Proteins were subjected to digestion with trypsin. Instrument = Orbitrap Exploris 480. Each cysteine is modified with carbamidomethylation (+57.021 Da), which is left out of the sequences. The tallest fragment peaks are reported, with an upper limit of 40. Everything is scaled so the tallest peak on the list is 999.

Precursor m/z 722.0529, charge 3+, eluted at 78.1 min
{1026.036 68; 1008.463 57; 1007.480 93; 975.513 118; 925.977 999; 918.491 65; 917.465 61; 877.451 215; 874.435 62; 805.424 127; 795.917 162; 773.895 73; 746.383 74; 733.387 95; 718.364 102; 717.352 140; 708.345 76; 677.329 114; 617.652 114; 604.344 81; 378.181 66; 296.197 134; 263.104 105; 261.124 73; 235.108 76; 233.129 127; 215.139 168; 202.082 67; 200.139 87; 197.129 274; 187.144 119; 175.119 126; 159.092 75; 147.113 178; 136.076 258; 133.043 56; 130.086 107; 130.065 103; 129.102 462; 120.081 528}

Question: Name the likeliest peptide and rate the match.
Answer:
1. LTVPYVDRLTCLESTQLR | very strong

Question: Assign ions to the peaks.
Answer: 133.043 [imm C(cam)] | 136.076 [imm Y] | 175.119 [y1] | 187.144 [a2] | 197.129 [b2-18] | 215.139 [b2] | 233.129 [internal-PY-28] | 261.124 [internal-PY] | 296.197 [b3-18] | 604.344 [y5] | 617.652 [y15(3+)] | 733.387 [y6] | 746.383 [y12(2+)] | 795.917 [y13(2+)] | 877.451 [y14(2+)] | 917.465 [y15-17(2+)] | 925.977 [y15(2+)] | 975.513 [y16(2+)] | 1026.036 [y17(2+)]